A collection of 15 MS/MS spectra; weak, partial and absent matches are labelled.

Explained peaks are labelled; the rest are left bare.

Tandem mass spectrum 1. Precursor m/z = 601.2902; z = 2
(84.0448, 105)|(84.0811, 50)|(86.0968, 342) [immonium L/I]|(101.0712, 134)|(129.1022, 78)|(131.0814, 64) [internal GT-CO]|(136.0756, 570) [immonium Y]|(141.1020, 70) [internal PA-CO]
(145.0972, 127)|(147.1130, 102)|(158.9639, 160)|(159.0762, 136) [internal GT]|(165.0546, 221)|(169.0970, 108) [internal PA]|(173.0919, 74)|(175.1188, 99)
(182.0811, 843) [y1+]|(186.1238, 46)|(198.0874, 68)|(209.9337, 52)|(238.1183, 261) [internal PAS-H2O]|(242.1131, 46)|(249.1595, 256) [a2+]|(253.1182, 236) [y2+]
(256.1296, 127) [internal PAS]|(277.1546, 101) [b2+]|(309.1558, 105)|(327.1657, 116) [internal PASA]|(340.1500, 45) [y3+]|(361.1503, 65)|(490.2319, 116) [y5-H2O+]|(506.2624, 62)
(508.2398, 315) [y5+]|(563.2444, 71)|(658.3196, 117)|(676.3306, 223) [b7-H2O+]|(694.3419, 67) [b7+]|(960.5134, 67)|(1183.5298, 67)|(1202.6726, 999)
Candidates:
  IYGGTTTPASAY, 0.90
Molecular formula: C54H80N12O19; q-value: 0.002; Order not fixed by the main ion series: I1-Y2, G3-T7, P8-A9

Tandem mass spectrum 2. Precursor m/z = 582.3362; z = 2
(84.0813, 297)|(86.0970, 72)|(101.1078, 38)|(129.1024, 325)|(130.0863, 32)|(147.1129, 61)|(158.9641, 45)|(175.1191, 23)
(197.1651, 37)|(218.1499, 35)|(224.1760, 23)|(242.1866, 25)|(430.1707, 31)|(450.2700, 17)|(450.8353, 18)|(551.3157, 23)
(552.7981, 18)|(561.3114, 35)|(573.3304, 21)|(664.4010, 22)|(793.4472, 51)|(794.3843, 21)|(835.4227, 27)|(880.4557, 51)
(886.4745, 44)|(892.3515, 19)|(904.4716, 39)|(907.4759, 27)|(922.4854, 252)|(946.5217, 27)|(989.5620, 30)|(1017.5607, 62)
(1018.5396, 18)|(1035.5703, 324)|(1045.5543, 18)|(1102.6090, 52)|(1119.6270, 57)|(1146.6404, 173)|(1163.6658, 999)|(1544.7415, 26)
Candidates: unassigned

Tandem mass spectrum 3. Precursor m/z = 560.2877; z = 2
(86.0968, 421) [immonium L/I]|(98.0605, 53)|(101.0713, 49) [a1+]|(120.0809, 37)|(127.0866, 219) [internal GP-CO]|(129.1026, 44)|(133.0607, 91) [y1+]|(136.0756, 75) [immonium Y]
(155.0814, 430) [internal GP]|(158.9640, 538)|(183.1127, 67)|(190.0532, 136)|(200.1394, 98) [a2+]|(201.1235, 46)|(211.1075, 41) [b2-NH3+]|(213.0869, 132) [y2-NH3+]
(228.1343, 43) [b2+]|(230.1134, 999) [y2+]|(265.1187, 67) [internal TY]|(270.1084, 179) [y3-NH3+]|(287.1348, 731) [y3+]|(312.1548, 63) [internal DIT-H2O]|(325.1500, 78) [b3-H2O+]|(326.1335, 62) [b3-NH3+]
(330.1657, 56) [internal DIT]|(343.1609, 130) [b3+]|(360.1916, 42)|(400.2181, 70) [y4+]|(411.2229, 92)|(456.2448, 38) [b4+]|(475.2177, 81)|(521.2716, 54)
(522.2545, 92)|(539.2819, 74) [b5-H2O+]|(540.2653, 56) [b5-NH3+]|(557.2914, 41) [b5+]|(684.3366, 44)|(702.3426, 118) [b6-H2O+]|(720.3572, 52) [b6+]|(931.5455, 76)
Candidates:
  QVDITYIGPN, 0.99
Molecular formula: C50H78N12O17; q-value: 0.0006; Order not fixed by the main ion series: Q1-V2

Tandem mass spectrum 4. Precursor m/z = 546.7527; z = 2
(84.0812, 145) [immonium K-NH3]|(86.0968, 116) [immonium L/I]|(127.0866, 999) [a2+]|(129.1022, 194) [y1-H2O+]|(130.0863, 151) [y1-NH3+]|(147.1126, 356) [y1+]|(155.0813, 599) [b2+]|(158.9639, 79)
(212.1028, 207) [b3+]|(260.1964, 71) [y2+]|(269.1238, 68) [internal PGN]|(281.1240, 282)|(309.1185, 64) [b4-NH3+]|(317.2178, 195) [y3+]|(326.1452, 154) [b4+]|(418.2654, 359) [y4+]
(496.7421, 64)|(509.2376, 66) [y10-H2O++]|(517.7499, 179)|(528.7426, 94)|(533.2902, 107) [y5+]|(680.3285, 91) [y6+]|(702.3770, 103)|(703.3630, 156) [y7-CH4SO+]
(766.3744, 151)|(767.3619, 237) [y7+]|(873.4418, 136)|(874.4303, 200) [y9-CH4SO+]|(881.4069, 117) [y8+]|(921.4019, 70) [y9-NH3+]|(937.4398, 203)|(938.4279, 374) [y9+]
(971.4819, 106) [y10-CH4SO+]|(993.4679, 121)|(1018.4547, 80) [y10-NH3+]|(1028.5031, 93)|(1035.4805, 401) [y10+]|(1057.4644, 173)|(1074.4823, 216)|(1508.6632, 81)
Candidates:
  GPGNSM[Oxidation]N[Deamidated]TGLK, 0.99
Molecular formula: C43H73N13O18S; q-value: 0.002; Order not fixed by the main ion series: none

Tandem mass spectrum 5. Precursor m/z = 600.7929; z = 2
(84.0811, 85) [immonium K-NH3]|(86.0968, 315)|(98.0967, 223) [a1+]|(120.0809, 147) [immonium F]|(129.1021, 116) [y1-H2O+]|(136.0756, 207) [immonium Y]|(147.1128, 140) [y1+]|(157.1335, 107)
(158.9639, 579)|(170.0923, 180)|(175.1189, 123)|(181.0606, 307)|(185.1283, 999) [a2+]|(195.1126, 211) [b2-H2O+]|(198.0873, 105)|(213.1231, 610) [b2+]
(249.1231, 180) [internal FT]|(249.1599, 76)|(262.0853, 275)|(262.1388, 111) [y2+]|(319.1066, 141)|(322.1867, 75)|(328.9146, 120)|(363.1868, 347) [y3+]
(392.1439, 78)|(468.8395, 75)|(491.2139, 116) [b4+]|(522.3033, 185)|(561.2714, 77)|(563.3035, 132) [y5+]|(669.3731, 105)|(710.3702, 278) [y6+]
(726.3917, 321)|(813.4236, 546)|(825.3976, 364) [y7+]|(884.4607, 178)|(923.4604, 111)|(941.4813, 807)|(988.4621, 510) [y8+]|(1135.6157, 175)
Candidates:
  [Delta:H(2)C(2)]-VSYDFTVTDK, 0.80
  none of these, 0.20

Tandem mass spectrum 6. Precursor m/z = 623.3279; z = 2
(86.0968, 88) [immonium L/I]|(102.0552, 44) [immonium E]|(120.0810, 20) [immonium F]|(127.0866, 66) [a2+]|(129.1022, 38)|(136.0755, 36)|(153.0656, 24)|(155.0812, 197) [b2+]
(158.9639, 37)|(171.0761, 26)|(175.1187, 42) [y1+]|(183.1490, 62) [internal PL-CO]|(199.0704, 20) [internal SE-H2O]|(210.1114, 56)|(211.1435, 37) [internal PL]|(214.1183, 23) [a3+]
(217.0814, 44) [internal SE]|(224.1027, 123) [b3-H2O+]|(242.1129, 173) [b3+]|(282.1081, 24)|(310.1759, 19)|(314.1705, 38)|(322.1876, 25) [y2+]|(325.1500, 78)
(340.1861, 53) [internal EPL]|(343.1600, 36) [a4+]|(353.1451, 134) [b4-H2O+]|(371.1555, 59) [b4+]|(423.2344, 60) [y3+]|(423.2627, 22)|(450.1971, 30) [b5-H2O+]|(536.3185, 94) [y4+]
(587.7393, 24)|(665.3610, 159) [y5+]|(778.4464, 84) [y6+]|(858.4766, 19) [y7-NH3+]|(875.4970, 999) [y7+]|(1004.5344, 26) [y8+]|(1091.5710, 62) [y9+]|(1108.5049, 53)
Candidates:
  [Delta:H(2)C(2)]-AGSEPLEITFR, 0.85
  none of these, 0.15
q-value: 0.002; Order not fixed by the main ion series: A1-G2

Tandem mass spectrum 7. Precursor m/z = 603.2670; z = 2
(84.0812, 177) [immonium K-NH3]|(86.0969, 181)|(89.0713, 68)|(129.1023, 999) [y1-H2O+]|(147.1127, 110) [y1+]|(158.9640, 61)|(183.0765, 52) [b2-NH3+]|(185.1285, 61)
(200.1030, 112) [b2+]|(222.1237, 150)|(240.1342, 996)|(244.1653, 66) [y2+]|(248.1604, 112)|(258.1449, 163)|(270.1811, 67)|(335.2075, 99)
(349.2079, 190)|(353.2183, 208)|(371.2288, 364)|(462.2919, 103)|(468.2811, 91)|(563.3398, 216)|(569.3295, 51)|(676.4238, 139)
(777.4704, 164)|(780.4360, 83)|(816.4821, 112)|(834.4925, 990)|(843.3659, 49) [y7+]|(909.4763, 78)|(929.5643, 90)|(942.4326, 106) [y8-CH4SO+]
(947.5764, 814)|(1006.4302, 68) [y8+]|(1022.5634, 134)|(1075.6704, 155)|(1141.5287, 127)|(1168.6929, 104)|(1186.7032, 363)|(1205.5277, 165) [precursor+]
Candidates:
  AQYGFEPM[Oxidation]PK and a sodium ion in place of a proton (+21.982 Da), position not fixed by the fragments, 0.40
  none of these, 0.60

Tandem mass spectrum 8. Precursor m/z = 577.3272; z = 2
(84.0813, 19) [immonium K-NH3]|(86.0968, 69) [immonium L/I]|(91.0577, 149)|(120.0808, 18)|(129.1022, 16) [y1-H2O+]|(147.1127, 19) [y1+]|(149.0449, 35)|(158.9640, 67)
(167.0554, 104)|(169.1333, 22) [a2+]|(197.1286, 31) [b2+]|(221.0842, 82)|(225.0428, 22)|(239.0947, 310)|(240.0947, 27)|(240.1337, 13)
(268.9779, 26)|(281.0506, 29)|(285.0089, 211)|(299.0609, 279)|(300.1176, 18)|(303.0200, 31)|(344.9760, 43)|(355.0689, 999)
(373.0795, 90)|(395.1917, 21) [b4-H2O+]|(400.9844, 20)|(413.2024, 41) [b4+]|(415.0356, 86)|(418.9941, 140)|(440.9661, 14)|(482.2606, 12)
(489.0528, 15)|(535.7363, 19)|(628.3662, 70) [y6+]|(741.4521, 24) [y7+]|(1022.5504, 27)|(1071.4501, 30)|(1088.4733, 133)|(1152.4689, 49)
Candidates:
  [Delta:H(2)C(2)]-LGTDLPAALEK, 0.35
  none of these, 0.65

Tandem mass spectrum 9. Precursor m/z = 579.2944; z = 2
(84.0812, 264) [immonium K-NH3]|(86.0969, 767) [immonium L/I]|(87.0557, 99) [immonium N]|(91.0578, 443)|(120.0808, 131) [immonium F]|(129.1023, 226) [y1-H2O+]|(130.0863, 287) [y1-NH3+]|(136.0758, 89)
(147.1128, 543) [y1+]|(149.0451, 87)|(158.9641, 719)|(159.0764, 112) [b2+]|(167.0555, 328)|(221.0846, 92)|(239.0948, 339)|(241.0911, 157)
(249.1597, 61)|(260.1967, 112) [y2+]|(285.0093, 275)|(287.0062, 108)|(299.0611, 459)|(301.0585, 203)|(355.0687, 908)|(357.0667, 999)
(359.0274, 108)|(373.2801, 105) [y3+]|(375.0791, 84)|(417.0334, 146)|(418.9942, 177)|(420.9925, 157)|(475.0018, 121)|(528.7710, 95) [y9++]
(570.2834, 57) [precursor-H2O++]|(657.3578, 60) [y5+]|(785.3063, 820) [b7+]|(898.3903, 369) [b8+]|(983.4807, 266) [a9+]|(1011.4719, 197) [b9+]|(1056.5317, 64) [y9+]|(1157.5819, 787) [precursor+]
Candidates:
  TGNEVFDLLK plus a sodium ion in place of a proton (+21.982 Da), site not determined, 0.90

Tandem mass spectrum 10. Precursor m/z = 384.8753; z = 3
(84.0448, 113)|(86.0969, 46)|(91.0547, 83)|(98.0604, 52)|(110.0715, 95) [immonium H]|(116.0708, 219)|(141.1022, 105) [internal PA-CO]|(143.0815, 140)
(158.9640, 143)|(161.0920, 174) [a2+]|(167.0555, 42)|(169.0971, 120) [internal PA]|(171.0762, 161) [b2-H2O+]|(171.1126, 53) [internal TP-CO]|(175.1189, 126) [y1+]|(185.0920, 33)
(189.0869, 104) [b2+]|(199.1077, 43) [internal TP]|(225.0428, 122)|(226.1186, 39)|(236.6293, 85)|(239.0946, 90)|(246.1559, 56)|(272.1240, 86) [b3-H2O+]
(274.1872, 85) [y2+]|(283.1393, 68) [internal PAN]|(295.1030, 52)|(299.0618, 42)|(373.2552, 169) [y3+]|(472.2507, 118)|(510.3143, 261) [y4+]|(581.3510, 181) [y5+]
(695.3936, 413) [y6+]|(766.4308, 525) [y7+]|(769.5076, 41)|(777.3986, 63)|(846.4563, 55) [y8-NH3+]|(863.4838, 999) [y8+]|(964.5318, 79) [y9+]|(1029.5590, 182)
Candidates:
  STTPANAHVVR, 0.99
Molecular formula: C48H81N17O16; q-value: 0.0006; Order not fixed by the main ion series: S1-T2

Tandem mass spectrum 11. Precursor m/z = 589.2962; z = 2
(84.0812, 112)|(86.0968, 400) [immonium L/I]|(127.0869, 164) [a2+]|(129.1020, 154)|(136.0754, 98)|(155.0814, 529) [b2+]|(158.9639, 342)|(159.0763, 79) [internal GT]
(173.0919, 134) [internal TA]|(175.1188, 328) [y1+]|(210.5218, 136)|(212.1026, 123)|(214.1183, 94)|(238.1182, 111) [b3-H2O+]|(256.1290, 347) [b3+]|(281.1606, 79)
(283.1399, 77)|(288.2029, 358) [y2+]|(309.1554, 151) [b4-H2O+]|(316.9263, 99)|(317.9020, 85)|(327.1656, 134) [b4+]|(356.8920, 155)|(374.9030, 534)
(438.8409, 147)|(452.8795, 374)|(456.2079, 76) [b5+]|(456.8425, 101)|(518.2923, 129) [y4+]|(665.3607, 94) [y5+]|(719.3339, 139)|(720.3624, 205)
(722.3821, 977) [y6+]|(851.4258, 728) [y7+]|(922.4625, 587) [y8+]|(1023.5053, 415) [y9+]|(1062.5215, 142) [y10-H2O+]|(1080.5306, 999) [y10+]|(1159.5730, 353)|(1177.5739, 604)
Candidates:
  PGTAEGFTEIR, 0.99
Molecular formula: C51H80N14O18; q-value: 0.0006; Order not fixed by the main ion series: T8-E9

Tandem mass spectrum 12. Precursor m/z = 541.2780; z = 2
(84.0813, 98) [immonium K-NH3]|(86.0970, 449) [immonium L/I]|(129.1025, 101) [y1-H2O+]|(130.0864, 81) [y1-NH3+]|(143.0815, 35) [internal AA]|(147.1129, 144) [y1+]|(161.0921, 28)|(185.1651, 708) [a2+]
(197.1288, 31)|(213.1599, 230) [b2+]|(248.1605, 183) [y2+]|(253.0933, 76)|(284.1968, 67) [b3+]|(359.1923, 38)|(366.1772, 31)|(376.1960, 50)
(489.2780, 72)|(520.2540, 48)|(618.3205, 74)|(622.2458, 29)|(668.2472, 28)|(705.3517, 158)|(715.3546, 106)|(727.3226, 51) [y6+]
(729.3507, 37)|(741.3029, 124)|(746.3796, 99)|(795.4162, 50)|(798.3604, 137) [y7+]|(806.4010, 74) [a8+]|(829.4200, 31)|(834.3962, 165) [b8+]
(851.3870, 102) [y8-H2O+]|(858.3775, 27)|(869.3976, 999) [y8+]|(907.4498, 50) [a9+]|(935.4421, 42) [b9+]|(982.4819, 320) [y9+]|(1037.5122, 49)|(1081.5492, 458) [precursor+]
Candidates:
  VIAANVDETK + a sodium ion in place of a proton (+21.982 Da) (site open), 0.90

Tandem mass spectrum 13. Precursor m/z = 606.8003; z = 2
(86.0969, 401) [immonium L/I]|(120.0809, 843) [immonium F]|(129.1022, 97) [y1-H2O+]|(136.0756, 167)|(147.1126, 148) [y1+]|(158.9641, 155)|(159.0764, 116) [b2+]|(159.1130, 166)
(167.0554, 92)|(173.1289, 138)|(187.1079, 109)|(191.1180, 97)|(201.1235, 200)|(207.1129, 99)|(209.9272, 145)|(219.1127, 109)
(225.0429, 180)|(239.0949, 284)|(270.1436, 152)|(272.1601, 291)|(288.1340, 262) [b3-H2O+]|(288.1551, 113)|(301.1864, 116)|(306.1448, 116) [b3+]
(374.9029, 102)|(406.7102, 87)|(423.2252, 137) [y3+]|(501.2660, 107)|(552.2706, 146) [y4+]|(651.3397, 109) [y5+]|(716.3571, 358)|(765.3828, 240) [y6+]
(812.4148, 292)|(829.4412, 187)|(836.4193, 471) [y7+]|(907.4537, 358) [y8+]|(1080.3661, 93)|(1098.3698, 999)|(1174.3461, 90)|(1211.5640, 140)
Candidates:
  ASFAANVEM[Dioxidation]IK, 0.90
Molecular formula: C52H85N13O18S; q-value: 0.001; Order not fixed by the main ion series: A1-S2, M9-I10

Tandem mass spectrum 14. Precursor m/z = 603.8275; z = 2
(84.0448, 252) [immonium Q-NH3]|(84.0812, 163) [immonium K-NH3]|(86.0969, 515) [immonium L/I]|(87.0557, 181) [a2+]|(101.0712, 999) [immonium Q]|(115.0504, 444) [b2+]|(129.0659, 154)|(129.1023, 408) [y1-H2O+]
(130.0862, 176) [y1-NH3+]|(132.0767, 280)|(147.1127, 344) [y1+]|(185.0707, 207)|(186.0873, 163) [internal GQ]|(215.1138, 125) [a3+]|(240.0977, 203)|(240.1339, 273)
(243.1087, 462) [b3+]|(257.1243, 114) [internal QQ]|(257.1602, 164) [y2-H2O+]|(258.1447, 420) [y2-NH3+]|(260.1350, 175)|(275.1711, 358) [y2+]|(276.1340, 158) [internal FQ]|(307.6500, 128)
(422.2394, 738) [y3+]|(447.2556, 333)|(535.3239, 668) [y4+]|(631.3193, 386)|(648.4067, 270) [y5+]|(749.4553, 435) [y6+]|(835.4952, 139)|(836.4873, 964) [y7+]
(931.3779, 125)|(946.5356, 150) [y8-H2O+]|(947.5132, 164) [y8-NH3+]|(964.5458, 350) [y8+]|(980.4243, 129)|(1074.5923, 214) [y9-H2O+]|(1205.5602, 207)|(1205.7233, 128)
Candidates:
  GGQQSTILFQK, 0.99
Molecular formula: C53H87N15O17; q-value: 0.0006; Order not fixed by the main ion series: none

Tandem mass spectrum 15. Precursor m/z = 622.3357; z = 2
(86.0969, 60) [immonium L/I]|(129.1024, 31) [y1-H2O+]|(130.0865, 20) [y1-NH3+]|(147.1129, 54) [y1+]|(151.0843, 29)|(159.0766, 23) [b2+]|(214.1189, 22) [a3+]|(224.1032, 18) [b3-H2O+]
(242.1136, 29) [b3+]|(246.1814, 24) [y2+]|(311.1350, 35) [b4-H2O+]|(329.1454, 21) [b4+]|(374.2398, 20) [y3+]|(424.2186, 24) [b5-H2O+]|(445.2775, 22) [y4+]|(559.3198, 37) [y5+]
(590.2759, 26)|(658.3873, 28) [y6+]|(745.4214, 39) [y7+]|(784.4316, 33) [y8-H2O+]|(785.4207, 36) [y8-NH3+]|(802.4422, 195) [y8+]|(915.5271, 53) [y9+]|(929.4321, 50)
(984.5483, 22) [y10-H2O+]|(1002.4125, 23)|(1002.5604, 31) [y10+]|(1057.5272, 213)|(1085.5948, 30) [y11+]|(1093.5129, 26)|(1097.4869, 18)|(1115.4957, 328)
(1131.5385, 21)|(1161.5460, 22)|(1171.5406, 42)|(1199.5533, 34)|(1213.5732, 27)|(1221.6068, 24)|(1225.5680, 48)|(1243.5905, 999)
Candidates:
  GTT[Dehydrated]SLGSVNAQVK, 0.85
  none of these, 0.15
Molecular formula: C52H90N16O19; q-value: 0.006; Order not fixed by the main ion series: G1-T2

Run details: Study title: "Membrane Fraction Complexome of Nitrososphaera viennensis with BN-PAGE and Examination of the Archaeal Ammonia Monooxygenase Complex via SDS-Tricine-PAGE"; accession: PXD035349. In terms of species, the sample is from Nitrososphaera viennensis EN76. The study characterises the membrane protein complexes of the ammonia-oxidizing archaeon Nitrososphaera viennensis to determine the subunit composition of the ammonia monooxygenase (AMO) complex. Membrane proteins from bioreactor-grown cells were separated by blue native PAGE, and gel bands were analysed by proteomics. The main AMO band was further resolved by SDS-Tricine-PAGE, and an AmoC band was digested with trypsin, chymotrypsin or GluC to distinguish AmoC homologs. Proteolysis: trypsin. Tandem mass spectra were obtained on Q Exactive HF. Peaks come from MaxQuant's processed lists, in which most multiply charged fragments are given as 1+.